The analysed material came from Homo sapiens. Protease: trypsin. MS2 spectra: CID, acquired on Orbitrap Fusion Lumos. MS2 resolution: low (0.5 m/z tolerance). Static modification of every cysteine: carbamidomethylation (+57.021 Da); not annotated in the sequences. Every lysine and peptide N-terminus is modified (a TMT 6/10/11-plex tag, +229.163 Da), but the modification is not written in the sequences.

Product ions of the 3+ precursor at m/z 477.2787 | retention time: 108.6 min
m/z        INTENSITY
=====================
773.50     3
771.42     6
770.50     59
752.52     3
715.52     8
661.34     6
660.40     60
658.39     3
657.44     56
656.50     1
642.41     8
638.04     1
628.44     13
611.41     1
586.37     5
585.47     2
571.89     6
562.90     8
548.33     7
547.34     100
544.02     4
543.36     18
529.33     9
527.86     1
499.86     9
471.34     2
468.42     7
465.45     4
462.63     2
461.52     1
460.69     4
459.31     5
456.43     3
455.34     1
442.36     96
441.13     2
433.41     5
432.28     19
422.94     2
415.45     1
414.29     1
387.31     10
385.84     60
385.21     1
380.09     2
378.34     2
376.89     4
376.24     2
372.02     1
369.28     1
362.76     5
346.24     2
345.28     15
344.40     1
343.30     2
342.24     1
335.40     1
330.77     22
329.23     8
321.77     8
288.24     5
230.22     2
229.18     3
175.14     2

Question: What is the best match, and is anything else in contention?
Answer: IAGDALLDSGIR
Estimated confidence: very high

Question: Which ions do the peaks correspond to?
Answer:
  175.14 y1+
  288.24 y2+
  329.23 b5++
  330.77 y6++
  345.28 y3+
  385.84 b6++
  387.31 y7++
  432.28 y4+
  442.36 b7++
  499.86 b8++ or y10-H2O++
  529.33 y5-H2O+
  543.36 b9++
  547.34 y5+
  548.33 y5+ isotope
  562.90 b10-H2O++
  571.89 b10++
  586.37 b4+
  628.44 b11++
  642.41 y6-H2O+
  657.44 b5+
  658.39 b5+ isotope
  660.40 y6+
  661.34 y6+ isotope
  752.52 b6-H2O+
  770.50 b6+
  771.42 b6+ isotope
  773.50 y7+

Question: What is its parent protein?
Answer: Ubiquitin-associated and SH3 domain-containing protein A (UBASH3A, P57075), residues 463 to 474.

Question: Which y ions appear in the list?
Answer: y1, y2, y3, y4, y5, y6 and y7.

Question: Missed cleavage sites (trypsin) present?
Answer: Zero.